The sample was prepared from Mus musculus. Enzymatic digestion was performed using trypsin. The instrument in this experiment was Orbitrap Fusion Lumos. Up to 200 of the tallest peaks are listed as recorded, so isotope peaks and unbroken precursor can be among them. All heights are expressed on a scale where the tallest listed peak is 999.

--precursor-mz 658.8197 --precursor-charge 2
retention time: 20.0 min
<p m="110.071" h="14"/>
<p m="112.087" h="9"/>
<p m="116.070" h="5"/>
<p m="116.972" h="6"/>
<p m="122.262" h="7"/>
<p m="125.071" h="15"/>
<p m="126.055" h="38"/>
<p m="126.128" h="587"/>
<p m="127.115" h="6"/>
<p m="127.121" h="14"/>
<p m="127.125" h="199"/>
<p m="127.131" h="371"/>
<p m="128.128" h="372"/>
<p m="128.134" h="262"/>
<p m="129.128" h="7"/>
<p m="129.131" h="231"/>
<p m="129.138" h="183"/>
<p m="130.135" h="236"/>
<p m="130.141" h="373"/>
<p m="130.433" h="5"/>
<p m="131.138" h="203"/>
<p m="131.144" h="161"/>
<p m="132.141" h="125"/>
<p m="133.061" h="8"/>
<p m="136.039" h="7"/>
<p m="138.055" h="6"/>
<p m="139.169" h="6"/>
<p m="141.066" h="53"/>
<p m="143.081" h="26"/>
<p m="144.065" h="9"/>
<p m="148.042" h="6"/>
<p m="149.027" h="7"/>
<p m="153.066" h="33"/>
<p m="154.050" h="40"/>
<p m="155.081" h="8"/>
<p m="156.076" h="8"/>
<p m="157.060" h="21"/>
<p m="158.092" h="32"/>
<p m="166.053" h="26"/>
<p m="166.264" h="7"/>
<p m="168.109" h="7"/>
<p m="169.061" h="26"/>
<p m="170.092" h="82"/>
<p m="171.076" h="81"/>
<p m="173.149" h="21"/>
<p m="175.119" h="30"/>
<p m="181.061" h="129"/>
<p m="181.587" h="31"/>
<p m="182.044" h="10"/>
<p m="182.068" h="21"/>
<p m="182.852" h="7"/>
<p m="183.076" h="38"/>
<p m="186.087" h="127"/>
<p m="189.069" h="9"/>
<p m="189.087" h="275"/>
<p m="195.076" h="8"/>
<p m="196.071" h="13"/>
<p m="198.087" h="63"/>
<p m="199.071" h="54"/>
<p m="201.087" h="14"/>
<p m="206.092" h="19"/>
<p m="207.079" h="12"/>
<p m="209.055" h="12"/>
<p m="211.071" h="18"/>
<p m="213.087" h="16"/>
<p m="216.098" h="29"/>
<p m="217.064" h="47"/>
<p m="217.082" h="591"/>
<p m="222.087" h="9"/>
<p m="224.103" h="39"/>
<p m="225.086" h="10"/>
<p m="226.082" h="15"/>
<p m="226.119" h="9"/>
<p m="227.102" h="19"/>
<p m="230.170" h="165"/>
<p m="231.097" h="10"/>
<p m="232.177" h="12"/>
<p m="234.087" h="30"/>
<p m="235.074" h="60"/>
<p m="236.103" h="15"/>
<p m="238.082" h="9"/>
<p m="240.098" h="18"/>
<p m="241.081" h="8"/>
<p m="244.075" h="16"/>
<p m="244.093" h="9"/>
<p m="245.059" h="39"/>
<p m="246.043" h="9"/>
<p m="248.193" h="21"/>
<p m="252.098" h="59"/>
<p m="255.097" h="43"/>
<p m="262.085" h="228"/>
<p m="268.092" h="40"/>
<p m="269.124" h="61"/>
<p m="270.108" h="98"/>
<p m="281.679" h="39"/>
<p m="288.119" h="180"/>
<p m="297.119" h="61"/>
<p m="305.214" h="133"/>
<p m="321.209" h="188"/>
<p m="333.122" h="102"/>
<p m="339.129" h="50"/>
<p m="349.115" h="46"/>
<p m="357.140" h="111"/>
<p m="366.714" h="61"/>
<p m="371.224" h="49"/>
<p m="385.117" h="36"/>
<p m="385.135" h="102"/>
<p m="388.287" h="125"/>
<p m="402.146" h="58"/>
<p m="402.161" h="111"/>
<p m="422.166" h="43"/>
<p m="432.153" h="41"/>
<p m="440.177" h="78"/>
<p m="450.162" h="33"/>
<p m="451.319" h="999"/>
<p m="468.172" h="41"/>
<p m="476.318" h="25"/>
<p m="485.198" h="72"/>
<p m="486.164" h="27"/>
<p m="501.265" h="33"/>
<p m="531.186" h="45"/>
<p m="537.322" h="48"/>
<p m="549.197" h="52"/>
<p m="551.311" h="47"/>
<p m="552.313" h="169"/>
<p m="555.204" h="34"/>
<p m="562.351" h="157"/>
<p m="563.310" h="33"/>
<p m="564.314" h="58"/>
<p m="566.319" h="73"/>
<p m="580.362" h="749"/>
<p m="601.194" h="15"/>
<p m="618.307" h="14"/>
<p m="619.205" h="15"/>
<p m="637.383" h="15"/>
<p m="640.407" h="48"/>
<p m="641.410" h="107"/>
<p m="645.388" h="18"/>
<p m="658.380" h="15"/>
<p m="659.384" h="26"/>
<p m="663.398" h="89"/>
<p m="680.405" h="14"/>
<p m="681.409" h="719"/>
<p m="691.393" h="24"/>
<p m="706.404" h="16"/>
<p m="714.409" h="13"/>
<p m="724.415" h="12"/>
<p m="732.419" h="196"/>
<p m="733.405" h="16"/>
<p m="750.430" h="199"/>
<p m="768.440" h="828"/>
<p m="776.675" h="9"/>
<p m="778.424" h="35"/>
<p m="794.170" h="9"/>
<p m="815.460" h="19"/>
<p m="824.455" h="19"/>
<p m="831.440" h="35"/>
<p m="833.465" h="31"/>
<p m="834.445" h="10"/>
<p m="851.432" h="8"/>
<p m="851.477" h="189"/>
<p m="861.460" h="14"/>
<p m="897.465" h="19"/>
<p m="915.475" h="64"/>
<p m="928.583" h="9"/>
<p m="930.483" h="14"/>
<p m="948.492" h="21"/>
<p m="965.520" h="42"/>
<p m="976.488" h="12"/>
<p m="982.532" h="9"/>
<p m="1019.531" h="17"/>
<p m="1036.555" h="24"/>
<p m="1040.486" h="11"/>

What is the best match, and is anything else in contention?
#1 SEANM[Oxidation]STEK[TMTpro], almost certain, 99%

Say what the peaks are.
y1 451.319, y2 580.362, y3 681.409, y4 768.440, y5 915.475, b2 217.082, b3 288.119, b4 402.161, b5 549.197, y2-H2O 562.351, y3-H2O 663.398, y4-H2O 750.430, y5-CH4SO 851.477, y5-H2O 897.465, y6-CH4SO 965.520, y7-CH4SO 1036.555, b2-H2O 199.071, b3-H2O 270.108, b4-NH3 385.135, b5-CH4SO 485.198, b5-H2O 531.186, b6-NH3 619.205, a2 189.087, int AN-CO 158.092, int EA-H2O 183.076, int AN 186.087, int EA 201.087, int M[Oxidation]S-CO 207.079, int TE-H2O 213.087, int M[Oxidation]S-H2O 217.064, int TE 231.097, int M[Oxidation]S 235.074, int NM[Oxidation] 262.085, int ANM[Oxidation] 333.122, int NM[Oxidation]S 349.115, int NM[Oxidation]ST 450.162, cleaved tag 305.214, reporter 126.128, reporter 127.121, reporter 127.125, reporter 127.131, reporter 128.128, reporter 128.134, reporter 129.128, reporter 129.131, reporter 129.138, reporter 130.135, reporter 130.141, reporter 131.138, reporter 131.144, reporter 132.141

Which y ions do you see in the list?
y1, y2, y3, y4 and y5.

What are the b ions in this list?
b2, b3, b4 and b5.